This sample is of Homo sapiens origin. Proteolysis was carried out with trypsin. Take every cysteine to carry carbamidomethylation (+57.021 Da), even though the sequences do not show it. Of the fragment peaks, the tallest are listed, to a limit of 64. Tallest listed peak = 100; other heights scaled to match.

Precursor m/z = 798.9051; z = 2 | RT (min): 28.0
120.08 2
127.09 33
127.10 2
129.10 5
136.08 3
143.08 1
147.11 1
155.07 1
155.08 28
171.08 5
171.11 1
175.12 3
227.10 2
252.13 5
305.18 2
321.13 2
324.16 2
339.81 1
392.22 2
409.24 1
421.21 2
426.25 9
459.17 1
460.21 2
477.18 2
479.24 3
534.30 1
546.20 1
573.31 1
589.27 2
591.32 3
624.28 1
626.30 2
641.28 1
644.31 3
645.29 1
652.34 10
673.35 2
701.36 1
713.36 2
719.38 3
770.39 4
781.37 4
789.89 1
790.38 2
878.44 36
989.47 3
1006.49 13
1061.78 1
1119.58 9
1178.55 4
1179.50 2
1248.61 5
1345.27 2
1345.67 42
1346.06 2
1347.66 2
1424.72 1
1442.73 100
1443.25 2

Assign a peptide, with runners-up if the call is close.
GPPPELQPQ[Deamidated]PEGPPR (prob. 99%)

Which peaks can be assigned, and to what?
  127.09 a2
  155.08 b2
  175.12 y1
  227.10 internal PE
  252.13 b3
  324.16 internal PPE
  421.21 internal PPPE
  426.25 y4
  460.21 b5-H2O
  573.31 b6-H2O
  591.32 b6
  652.34 y6
  673.35 y12++
  701.36 b7-H2O
  713.36 y13-NH3++
  719.38 b7
  770.39 y14++
  781.37 y7
  789.89 p-H2O++
  790.38 p-NH3++
  878.44 y8
  989.47 y9-NH3
  1006.49 y9
  1119.58 y10
  1248.61 y11
  1345.67 y12
  1424.72 y13-H2O
  1442.73 y13

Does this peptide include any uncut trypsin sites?
No missed sites.

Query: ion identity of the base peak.
mz=1442.73; ion=y13; description=the last 13 residues (PPELQPQPEGPPR), charge 1+

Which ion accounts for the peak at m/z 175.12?
The peak at m/z 175.12 is the ion y1, which here means the last residue (R), charge 1+.